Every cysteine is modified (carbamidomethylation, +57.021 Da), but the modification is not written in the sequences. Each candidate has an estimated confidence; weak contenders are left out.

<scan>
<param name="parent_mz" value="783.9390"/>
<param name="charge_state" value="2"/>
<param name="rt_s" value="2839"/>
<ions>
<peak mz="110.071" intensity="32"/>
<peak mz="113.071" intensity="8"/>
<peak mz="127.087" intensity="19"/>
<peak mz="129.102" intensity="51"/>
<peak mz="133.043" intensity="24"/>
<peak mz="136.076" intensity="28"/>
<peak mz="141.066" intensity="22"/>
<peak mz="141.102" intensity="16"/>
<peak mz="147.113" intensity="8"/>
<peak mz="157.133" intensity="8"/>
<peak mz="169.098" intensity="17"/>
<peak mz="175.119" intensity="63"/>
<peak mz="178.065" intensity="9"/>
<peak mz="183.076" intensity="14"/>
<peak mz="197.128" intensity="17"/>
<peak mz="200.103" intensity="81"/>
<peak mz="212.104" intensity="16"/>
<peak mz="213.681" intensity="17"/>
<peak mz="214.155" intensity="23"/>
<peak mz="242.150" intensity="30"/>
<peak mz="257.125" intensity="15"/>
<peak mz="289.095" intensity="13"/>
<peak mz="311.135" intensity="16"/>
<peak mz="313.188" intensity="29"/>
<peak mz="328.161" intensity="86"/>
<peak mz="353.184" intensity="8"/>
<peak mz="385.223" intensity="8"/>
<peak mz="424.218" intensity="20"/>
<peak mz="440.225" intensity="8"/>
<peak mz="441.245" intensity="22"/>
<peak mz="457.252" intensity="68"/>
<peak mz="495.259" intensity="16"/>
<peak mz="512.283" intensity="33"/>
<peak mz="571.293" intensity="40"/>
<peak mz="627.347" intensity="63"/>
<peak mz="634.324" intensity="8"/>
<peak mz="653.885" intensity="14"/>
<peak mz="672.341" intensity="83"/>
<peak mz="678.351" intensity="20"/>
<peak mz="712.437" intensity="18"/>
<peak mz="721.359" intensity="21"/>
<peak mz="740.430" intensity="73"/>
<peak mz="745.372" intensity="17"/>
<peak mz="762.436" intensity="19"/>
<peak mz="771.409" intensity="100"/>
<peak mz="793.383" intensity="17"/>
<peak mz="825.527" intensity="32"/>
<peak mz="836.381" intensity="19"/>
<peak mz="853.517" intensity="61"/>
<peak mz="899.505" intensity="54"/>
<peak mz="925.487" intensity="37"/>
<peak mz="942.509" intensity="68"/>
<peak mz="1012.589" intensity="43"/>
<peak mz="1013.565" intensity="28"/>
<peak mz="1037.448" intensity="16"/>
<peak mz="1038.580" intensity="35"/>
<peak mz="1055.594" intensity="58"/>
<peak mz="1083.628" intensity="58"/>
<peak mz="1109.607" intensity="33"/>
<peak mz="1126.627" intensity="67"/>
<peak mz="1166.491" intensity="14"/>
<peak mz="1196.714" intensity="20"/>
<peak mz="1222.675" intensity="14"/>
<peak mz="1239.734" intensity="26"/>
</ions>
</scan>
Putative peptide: AQQLAIK[Carbamyl]VTNPNAR (fairly high, 90%)
PTMs: carbamylation on K7 | Elemental formula: C66H115N23O21 | Backbone bonds with an ion: 10 of 13 | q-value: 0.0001 | Protein: 60S ribosomal protein L32 (DPMN_000925, A0A9D4MJ77) | Residues: 115-128 | Species: Dreissena polymorpha | Observed mass: 1565.863 Da
Peak labels: y1 at 175.119 | b2-17 at 183.076 | b2 at 200.103 | int NP at 212.104 | int QL-28 at 214.155 | int QL at 242.150 | int QQ at 257.125 | b3-17 at 311.135 | int QLA at 313.188 | b3 at 328.161 | b4-17 at 424.218 | y4-17 at 440.225 | b4 at 441.245 | y4 at 457.252 | b5-17 at 495.259 | b5 at 512.283 | y5 at 571.293 | y6 at 672.341 | y7 at 771.409 | y8-17 at 925.487 | y8 at 942.509 | y9 at 1055.594 | y10-17 at 1109.607 | y10 at 1126.627

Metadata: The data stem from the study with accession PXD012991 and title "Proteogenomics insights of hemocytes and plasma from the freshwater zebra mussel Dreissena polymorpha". Sample organism: Dreissena polymorpha. Proteolysis: trypsin. Acquisition was done on Q Exactive.